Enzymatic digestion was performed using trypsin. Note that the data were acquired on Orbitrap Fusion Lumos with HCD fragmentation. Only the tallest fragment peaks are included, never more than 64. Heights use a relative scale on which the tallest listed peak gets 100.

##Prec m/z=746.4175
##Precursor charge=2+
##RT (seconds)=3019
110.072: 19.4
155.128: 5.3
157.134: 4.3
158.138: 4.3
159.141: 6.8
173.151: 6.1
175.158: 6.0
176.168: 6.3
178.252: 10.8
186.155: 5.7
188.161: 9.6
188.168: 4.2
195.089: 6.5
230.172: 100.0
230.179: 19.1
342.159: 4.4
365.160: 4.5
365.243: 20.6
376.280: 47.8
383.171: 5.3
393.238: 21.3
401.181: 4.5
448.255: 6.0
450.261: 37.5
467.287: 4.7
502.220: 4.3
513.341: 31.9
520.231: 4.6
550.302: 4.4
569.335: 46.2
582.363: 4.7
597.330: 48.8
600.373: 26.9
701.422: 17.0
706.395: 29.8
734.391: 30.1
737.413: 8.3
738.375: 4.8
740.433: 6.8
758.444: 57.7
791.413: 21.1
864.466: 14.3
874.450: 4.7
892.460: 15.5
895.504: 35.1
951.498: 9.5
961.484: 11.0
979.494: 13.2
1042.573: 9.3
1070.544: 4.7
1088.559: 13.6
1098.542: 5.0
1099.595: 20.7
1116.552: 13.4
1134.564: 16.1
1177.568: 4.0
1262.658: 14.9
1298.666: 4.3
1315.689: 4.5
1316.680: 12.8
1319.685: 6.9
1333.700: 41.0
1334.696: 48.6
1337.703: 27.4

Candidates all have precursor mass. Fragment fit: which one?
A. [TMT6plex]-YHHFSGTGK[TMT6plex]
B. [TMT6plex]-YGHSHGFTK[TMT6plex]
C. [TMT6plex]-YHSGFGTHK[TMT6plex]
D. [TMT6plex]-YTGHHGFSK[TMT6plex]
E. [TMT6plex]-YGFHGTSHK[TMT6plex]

E = [TMT6plex]-YGFHGTSHK[TMT6plex]. Matched b and y ions stand at 5 for A, 7 for B, 7 for C, 5 for D and 18 for E.

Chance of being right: 99%
Peak identities:
- whole tag, 230.172
- y5, 758.444
- b3, 597.330
- y1, 376.280
- a3, 569.335
- b2, 450.261
- y6, 895.504
- y2, 513.341
- b4, 734.391
- a4, 706.395
- y3, 600.373
- b1, 393.238
- b5, 791.413
- y8, 1099.595
- a1, 365.243
- immonium H, 110.072
- y4, 701.422
- b6, 892.460
- a6, 864.466
- a8, 1088.559
- b8, 1116.552
- b7, 979.494
- b7-H2O, 961.484
- a7, 951.498
- y7, 1042.573
- p-H2O++, 737.413
- y5-H2O, 740.433
- internal HG, 195.089
- y6++, 448.255
- internal HGTS, 383.171
- b8-H2O, 1098.542
- y3-H2O, 582.363
- b6-H2O, 874.450
- internal GFH, 342.159
- y8++, 550.302